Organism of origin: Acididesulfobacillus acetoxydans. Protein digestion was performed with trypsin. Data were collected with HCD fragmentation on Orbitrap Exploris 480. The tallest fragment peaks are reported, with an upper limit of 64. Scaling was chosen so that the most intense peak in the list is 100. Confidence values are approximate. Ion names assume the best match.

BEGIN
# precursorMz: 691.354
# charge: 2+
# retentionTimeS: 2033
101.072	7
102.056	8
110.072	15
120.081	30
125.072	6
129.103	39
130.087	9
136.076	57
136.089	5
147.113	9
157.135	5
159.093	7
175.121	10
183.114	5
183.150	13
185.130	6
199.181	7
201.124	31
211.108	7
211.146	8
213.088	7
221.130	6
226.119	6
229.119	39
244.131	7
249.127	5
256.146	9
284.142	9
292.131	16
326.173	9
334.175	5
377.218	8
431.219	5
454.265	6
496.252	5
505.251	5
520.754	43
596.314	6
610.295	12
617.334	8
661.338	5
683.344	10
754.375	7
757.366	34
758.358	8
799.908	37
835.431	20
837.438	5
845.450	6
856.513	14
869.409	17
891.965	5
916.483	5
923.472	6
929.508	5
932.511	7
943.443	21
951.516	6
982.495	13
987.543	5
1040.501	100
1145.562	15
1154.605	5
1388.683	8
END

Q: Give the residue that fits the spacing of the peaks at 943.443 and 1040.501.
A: Gap of 97.058 observed, consistent with residue mass 97.053 for proline (P).

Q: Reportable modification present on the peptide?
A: No, there is none to report.

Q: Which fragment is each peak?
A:
y8	1040.501
immonium Y	136.076
y8^2	520.754
b2	229.119
y6	757.366
a2	201.124
immonium F	120.081
y7	943.443
b7-NH3	869.409
IP-CO internal	183.150
y5	610.295
y1	175.121
PW-CO internal	256.146
PW internal	284.142
a1	102.056
IP internal	211.146
b2-H2O	211.108
immonium W	159.093
y4	496.252

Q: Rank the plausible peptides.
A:
- EVIPWFNGTYR (confidence 0.99)
Likely also present: AGYLAPLDKYLDASSTFNK/3 at m/z 692.03, with y1 147.113, b3 292.131, y6 683.344, y7 754.375, b9 929.508, y9 982.495, y12 1388.683